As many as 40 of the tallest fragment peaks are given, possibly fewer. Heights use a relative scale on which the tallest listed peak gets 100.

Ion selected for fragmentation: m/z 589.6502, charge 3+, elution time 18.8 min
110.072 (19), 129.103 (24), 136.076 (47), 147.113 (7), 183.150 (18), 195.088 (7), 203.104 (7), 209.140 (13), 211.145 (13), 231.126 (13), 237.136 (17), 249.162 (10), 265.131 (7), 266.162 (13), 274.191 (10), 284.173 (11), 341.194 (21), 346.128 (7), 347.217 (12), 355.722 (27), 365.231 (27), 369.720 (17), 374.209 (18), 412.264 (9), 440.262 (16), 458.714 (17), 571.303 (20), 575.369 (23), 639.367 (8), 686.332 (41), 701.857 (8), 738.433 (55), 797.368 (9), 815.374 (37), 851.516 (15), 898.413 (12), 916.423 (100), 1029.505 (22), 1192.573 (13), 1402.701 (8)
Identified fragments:
- immonium H, 110.072
- y1-H2O, 129.103
- immonium Y, 136.076
- y1, 147.113
- PI-CO internal, 183.150
- GH internal, 195.088
- HV-CO internal, 209.140
- PI internal, 211.145
- HV internal, 237.136
- b2, 266.162
- y2, 284.173
- y3, 341.194
- TED internal, 346.128
- b3-H2O, 347.217
- b3, 365.231
- b6^2+, 369.720
- PIY internal, 374.209
- y4, 440.262
- y8^2+, 458.714
- y5, 571.303
- b5, 575.369
- y6, 686.332
- y12^2+, 701.857
- b6, 738.433
- y7-H2O, 797.368
- y7, 815.374
- b7, 851.516
- y8-H2O, 898.413
- y8, 916.423
- y9, 1029.505
- y10, 1192.573
- y12, 1402.701
Candidate peptides:
* KHVPIYITEDMVGHK, secure, 99%
PTMs: none; Bond coverage: 12 of 14; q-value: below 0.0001; Neutral mass: 1765.929 Da; Stretches of unproven order: K1-H2, P4-I5

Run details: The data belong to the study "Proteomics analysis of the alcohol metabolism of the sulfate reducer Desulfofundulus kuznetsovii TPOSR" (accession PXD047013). The specimen is from Desulfofundulus sp. TPOSR. The digesting enzyme was trypsin. Instrument and fragmentation method: Orbitrap Exploris 480, HCD.